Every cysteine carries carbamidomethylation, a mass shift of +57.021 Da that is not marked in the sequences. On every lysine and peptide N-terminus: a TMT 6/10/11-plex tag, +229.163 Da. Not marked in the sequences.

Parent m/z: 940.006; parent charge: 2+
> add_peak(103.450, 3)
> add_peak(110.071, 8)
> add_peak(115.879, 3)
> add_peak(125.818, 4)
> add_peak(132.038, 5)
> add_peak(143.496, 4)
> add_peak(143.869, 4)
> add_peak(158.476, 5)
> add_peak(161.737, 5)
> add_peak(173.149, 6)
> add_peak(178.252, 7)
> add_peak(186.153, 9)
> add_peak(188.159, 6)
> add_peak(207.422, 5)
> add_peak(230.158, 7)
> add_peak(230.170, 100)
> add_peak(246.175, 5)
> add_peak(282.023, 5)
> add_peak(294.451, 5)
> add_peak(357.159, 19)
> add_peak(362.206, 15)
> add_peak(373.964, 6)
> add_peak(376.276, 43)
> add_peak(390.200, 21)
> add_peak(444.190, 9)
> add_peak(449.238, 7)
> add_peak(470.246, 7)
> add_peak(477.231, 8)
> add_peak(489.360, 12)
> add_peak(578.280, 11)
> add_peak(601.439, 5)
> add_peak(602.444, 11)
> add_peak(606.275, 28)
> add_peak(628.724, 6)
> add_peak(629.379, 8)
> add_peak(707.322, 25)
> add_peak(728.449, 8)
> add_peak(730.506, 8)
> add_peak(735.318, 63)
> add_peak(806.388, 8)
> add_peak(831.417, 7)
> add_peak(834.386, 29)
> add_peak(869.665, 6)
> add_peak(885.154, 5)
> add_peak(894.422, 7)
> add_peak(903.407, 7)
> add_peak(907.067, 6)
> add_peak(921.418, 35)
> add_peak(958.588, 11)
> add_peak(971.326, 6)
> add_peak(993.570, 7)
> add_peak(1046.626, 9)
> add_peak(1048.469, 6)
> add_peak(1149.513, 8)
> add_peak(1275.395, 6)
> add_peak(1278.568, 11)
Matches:
- CSEEVSPMQLIK	very strong, 99%
Calculated monoisotopic mass: 1877.9997 Da
Backbone bonds with an ion: 10 of 11
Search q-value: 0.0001
Protein: E3 ubiquitin-protein ligase RNF213 (RNF213, Q63HN8)
Protein positions: 3008-3019
Organism: Homo sapiens
Order taken from the database: P7-M8
Ions assigned: y1 376.276, y2 489.360, y3 602.444, y4 730.506, y6 958.588, b1 390.200, b2 477.231, b3 606.275, b4 735.318, b5 834.386, b6 921.418, b8 1149.513, b6-H2O 903.407, a1 362.206, a2 449.238, a3 578.280, a4 707.322, a5 806.388, int PMQ 357.159, int SPMQ 444.190, int PMQL 470.246, cleaved tag 230.170

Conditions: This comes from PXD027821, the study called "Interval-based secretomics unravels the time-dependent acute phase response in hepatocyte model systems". The biological source of the sample is Homo sapiens. Recorded for this sample: material: secretome (cell culture supernatant). Protease: trypsin. The peptides were measured on Q Exactive.